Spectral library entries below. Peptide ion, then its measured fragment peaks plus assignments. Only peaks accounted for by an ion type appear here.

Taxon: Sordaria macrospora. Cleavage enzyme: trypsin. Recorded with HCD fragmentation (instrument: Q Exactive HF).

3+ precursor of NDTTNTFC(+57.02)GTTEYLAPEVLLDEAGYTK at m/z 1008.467
227.103 49 int PE
230.077 11 b2
230.150 3 y2-H2O
248.161 16 y2
277.154 5 int YL
298.140 9 int APE
313.115 3 b3-H2O
326.172 39 int PEV
342.202 2 int EVL
394.158 3 int TEY
411.218 4 y3
414.161 4 b4-H2O
439.256 12 int PEVL
468.244 11 y4
539.281 13 y5
629.256 4 b6-H2O
647.269 4 b6
650.312 3 y6-H2O
668.324 21 y6
776.325 3 b7-H2O
777.307 4 b7-NH3
783.347 22 y7
794.323 4 b7
896.439 36 y8
897.431 14 y16-NH3(2+)
937.342 3 b8-NH3
954.361 4 b8
1108.595 24 y10
1195.456 3 b11-H2O
1237.614 12 y11
1316.667 3 y12-H2O
1324.507 4 b12-H2O
1334.686 100 y12
1342.510 15 b12
1405.722 22 y13
1487.556 3 b13-H2O
1505.565 4 b13
Reliability: 99%

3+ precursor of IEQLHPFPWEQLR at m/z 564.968
120.081 6 imm F
175.119 10 y1
215.139 26 a2
223.156 6 int LH-CO
235.121 8 int HP
243.134 9 b2
251.149 9 int LH
258.108 10 int EQ
371.194 6 b3
379.211 6 int QLH
545.305 11 y4
731.375 7 y5
811.406 6 y6-NH3
828.442 51 y6
975.491 8 y7
1072.560 100 y8
Reliability: 99%

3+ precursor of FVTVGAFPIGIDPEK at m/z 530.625
120.081 100 imm F
129.103 14 y1-H2O
130.087 4 y1-NH3
147.113 14 y1
173.128 14 int VT-CO
183.113 4 int VT-H2O
183.150 27 int PI-CO
199.109 4 int PE-CO
201.124 10 int VT
211.143 3 int PI
213.085 3 int DP
219.150 19 a2
227.104 14 int PE
247.144 3 b2
258.146 12 y2-H2O
286.141 11 int GID
330.182 6 b3-H2O
373.209 55 y3
496.275 13 int PIGID
557.314 4 b6-H2O
575.325 3 b6
658.341 30 y6
771.421 13 y7
868.476 14 y8
Reliability: 99%

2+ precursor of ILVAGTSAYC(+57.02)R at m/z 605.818
86.097 84 imm L/I
143.118 11 int VA-CO
171.113 5 int VA
175.119 5 y1
185.165 11 int LV-CO
199.181 94 a2
213.160 5 int LV
227.176 100 b2
318.122 4 y2-NH3
326.244 11 b3
481.185 4 y3-NH3
498.213 4 y3
569.247 6 y4
656.284 17 y5
757.330 14 y6
796.342 3 y7-H2O
814.352 51 y7
867.380 6 y8-H2O
885.391 76 y8
984.462 50 y9
1097.548 4 y10
Reliability: 99%